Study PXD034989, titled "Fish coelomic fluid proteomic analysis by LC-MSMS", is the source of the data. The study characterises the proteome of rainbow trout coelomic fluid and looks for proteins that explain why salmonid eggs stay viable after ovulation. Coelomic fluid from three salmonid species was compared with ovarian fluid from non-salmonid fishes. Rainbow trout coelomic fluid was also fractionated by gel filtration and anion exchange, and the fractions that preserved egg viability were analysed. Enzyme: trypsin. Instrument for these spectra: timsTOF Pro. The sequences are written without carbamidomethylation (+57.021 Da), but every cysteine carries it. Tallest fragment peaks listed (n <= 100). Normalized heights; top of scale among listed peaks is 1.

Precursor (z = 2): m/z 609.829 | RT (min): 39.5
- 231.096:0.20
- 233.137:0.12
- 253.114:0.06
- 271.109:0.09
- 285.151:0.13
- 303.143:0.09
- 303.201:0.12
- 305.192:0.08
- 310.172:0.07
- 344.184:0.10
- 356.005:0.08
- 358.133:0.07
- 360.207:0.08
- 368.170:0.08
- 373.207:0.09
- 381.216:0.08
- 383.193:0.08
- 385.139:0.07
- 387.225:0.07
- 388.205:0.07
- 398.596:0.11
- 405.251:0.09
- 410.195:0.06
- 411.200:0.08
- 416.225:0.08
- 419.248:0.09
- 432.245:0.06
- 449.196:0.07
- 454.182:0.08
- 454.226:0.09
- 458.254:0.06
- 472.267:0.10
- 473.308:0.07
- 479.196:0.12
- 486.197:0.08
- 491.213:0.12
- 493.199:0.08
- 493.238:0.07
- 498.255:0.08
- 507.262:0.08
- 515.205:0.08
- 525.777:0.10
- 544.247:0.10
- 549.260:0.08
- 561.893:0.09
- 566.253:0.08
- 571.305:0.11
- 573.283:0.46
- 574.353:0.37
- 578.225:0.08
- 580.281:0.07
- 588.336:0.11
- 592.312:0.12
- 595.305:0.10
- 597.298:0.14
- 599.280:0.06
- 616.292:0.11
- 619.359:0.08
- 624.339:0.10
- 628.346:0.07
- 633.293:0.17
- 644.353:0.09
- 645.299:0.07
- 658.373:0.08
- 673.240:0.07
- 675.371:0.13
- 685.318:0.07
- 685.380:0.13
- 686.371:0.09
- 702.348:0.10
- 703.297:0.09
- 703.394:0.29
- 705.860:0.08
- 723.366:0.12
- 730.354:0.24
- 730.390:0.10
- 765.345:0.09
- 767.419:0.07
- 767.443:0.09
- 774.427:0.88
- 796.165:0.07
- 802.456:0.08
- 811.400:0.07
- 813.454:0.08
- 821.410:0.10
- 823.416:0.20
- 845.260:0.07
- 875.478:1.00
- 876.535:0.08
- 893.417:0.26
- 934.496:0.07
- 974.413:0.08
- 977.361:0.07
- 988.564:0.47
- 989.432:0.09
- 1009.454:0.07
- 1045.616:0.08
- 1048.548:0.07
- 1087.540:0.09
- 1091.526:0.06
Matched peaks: 303.201 y3; 473.308 y5; 574.353 y6; 703.394 y7; 774.427 y8; 875.478 y9; 988.564 y10; 231.096 b2; 344.184 b3; 645.299 b6; 685.380 y7-18; 686.371 y7-17; 498.255 b5-18
Peptide call: TEITAETGLVGK (prob. 0.99)
Calculated mass: 1217.6503 Da | Cleavages seen: 7 of 11 | Precursor neutral mass: 1217.643 Da | Residues whose order the peaks leave open: T1-E2, G8-L9, V10-K12